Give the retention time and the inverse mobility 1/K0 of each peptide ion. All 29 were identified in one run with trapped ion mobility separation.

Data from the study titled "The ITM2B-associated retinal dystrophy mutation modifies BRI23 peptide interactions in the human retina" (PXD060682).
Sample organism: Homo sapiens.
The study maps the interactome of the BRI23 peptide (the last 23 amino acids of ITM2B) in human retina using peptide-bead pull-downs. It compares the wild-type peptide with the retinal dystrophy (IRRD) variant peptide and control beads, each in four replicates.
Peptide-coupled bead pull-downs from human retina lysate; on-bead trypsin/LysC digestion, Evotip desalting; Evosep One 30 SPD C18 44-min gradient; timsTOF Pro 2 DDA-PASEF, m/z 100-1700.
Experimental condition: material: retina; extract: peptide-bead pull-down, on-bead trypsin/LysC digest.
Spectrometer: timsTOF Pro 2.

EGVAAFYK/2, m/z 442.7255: 18.8 min, 1/K0 0.767
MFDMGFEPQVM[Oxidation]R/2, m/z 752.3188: 33.2 min, 1/K0 0.995
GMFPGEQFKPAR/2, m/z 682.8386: 22.4 min, 1/K0 0.951
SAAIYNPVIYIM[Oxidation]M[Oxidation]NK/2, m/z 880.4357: 36.3 min, 1/K0 1.116
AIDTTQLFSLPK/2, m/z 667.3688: 36.3 min, 1/K0 0.981
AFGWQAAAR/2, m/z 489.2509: 22.1 min, 1/K0 0.805
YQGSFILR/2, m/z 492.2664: 25.2 min, 1/K0 0.825
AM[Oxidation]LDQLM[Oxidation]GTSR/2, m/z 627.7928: 14.0 min, 1/K0 0.904
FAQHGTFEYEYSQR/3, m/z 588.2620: 18.3 min, 1/K0 0.860
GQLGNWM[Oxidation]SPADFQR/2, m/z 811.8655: 28.7 min, 1/K0 1.018
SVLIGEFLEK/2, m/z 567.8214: 36.2 min, 1/K0 0.890
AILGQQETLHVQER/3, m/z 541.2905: 18.8 min, 1/K0 0.840
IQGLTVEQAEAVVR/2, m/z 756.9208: 30.9 min, 1/K0 1.031
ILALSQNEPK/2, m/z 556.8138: 17.7 min, 1/K0 0.893
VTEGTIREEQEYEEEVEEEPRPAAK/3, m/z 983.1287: 22.6 min, 1/K0 1.154
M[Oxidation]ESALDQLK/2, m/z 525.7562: 17.1 min, 1/K0 0.840
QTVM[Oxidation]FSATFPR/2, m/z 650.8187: 28.3 min, 1/K0 0.955
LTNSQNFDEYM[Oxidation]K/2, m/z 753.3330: 22.7 min, 1/K0 0.987
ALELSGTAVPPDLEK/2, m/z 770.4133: 30.1 min, 1/K0 1.040
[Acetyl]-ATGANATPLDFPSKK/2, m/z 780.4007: 24.5 min, 1/K0 1.087
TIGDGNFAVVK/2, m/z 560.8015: 22.6 min, 1/K0 0.872
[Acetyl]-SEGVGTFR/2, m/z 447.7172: 17.8 min, 1/K0 0.809
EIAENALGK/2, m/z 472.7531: 12.0 min, 1/K0 0.806
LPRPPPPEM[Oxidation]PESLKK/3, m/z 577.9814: 14.1 min, 1/K0 0.884
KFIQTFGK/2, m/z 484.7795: 14.6 min, 1/K0 0.828
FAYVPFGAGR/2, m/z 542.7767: 30.8 min, 1/K0 0.843
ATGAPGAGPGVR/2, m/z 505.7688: 7.9 min, 1/K0 0.812
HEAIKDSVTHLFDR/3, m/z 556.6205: 23.7 min, 1/K0 0.840
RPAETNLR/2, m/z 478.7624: 5.6 min, 1/K0 0.806